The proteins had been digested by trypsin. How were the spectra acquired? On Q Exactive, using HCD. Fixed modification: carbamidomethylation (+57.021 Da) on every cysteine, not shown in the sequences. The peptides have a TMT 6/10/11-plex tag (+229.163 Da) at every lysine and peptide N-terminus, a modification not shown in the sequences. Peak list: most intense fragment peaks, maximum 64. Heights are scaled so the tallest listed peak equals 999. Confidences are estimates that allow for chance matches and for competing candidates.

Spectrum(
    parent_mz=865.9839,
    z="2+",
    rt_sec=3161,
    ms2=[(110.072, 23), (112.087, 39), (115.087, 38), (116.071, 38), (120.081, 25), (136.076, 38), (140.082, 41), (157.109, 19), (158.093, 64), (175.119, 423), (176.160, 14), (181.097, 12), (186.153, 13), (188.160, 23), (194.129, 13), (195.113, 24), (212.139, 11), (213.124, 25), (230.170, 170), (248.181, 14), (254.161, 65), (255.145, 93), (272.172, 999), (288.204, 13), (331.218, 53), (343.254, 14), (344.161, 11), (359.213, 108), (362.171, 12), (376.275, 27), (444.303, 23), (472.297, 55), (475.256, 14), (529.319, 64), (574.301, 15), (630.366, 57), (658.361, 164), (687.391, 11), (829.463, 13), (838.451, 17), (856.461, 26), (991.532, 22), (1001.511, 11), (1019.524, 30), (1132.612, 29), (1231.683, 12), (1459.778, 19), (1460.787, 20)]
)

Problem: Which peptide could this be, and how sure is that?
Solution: ELGEPTYLVIDPR (99%)

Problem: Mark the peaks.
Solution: y2 (272.17), y1 (175.12), intact tag (230.17), b4 (658.36), b1 (359.21), y2-NH3 (255.15), y2-H2O (254.16), y1-NH3 (158.09), b3 (529.32), a4 (630.37), b2 (472.30), a1 (331.22), immonium R-NH3 (112.09), immonium Y (136.08), b7 (1019.52), b8 (1132.61), b6 (856.46), a2 (444.30), a7 (991.53), b11 13C (1460.79), y1-H2O (157.11), b11 (1459.78), b6-H2O (838.45), int PTYL (475.26), b9 (1231.68), int PTY (362.17), b7-H2O (1001.51), int PTY-H2O (344.16)

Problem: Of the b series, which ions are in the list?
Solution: b1, b2, b3, b4, b6, b7, b8, b9 and b11.

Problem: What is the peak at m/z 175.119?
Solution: The peak at m/z 175.119 is assigned to y1, which represents the last residue (R), charge 1+.

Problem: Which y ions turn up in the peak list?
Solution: y1 and y2.